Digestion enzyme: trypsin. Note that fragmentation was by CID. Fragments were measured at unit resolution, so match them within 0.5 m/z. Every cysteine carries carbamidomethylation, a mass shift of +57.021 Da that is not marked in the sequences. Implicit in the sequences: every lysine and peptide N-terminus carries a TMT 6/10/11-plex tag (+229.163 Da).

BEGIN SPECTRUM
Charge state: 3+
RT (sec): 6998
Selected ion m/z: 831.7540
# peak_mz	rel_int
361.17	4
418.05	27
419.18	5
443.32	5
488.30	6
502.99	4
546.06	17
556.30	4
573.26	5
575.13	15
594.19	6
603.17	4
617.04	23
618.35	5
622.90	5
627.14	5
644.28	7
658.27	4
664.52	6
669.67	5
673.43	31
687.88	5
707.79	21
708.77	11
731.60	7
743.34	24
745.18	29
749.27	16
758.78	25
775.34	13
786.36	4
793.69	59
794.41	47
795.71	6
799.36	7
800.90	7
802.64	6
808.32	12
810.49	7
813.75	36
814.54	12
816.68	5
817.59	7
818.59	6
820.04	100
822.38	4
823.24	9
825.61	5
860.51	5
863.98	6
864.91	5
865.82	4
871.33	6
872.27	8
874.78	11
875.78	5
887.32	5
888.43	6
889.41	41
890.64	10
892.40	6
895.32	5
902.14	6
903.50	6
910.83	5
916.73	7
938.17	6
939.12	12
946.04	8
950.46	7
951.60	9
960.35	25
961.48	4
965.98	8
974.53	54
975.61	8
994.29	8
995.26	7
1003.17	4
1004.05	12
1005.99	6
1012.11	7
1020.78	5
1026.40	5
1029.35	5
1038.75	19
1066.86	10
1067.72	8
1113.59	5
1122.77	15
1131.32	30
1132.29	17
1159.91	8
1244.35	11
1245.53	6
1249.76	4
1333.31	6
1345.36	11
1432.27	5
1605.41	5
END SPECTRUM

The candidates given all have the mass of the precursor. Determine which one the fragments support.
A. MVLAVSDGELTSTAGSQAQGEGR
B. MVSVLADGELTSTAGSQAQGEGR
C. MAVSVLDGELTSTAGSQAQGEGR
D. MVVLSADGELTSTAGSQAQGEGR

Answer: A
For the b and y ions, the match counts are 19 for A, 15 for B, 17 for C and 15 for D.

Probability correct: 99%
Ions assigned: 418.05 [y4] | 419.18 [y4 13C] | 546.06 [y5] | 573.26 [b3] | 575.13 [y12²⁺] | 617.04 [y6] | 644.28 [b4] | 673.43 [b11²⁺] | 707.79 [b12-H2O²⁺] | 743.34 [b5] | 745.18 [y7] | 775.34 [y16²⁺] | 793.69 [b14-H2O²⁺] | 871.33 [y9-H2O] | 872.27 [y9-NH3] | 874.78 [b16²⁺] | 889.41 [y9] | 939.12 [b17²⁺] | 960.35 [y10] | 961.48 [y10 13C] | 974.53 [b18²⁺] | 1038.75 [b19²⁺] | 1066.86 [y22²⁺ or b20²⁺] | 1159.91 [b22²⁺] | 1244.35 [b10] | 1245.53 [b10 13C] | 1345.36 [b11 or y14-NH3]